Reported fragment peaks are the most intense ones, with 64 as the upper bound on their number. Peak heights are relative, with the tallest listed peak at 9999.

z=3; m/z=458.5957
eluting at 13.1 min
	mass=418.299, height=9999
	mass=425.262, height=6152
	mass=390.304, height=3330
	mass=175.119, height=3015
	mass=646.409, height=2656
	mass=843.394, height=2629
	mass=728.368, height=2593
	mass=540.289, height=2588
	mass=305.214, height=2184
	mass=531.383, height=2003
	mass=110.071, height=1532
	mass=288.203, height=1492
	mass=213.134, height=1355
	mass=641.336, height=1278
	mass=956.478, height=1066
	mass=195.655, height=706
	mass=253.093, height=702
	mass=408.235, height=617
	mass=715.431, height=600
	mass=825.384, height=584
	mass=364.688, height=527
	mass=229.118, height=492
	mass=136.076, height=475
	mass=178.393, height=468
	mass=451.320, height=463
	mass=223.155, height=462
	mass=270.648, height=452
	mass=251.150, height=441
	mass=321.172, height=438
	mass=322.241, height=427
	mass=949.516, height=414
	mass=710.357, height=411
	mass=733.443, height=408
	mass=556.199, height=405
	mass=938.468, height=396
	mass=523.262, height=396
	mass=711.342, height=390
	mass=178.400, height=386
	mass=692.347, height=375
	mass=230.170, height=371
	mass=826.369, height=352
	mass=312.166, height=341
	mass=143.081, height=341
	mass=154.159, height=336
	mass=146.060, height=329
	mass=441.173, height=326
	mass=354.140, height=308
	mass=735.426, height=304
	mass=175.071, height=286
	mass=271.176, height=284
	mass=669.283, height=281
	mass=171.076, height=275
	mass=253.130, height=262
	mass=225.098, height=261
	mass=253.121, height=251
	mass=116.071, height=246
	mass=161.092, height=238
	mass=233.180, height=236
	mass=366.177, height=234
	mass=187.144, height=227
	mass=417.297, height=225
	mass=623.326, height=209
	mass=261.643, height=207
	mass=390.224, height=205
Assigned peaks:
175.12  y1+
288.20  y2+
425.26  y3+
213.13  y3++
540.29  y4+
270.65  y4++
641.34  y5+
321.17  y5++
728.37  y6+
364.69  y6++
843.39  y7+
956.48  y8+
418.30  b1+
531.38  b2+
646.41  b3+
733.44  b4+
949.52  b6+
271.18  y2-NH3+
408.24  y3-NH3+
523.26  y4-NH3+
261.64  y4-H2O++
623.33  y5-H2O+
312.17  y5-H2O++
710.36  y6-H2O+
711.34  y6-NH3+
825.38  y7-H2O+
826.37  y7-NH3+
938.47  y8-H2O+
715.43  b4-H2O+
390.30  a1+
223.16  HI-CO internal
225.10  DH-CO internal
229.12  ID internal
251.15  HI internal
253.09  DH internal
354.14  TDH internal
366.18  DHI internal
441.17  STDH internal
110.07  immonium H
305.21  intact tag
Candidate sequences:
#1 (tmtpro)-IIDSTDHIR: 99%
PTMs: a TMTpro tag on the N-terminus
Molecular formula: C53[13C]7H101N15[15N]2O19
Theoretical neutral mass: 1372.7635 Da
Explained intensity: 87%
Bonds covered: 8 of 8
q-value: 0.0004
Measured neutral mass: 1372.765 Da
Residues whose order the peaks leave open: none

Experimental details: Sampled organism(s): Saccharomyces cerevisiae. Recorded for this sample: strain: W303; material: cells; genotype: wild type; medium: YEPD (yeast extract, peptone, glucose); method: TMT isobaric labelling. Protein digestion was performed with trypsin. Fragmentation technique: HCD.